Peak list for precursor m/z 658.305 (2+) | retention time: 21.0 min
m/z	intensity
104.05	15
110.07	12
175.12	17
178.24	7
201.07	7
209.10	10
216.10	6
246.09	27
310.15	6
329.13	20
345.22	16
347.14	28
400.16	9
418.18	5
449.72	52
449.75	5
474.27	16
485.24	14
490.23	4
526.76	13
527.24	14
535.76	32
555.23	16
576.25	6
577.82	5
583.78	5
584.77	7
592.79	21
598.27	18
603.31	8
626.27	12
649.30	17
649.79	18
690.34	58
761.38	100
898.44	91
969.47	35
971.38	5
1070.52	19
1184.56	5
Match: MNTAHASEEGIR (almost certain, 99%)
Formula: C52H86N18O20S; Bond coverage: 10 of 11
Peak identities: 761.38 [y7], 898.44 [y8], 690.34 [y6], 449.72 [y8++], 969.47 [y9], 535.76 [y10++], 347.14 [b3], 246.09 [b2], 592.79 [y11++], 329.13 [b3-H2O], 1070.52 [y10], 649.79 [prec-NH3++], 598.27 [a6], 175.12 [y1], 649.30 [prec-H2O++], 345.22 [y3], 474.27 [y4], 555.23 [b5], 104.05 [imm(M)], 527.24 [a5], 485.24 [y9++], 526.76 [y10-H2O++], 626.27 [b6], 110.07 [imm(H)], 209.10 [internal AH], 400.16 [b4-H2O], 603.31 [y5], 310.15 [internal TAH], 216.10 [internal NT], 583.78 [y11-H2O++], 971.38 [b9], 1184.56 [y11], 418.18 [b4]

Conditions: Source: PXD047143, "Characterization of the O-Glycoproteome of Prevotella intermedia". organism=Prevotella intermedia ATCC 25611 = DSM 20706. Conditions of this sample: strain: ATCC 25611. Protease: trypsin. Spectra were acquired on Orbitrap Fusion Lumos.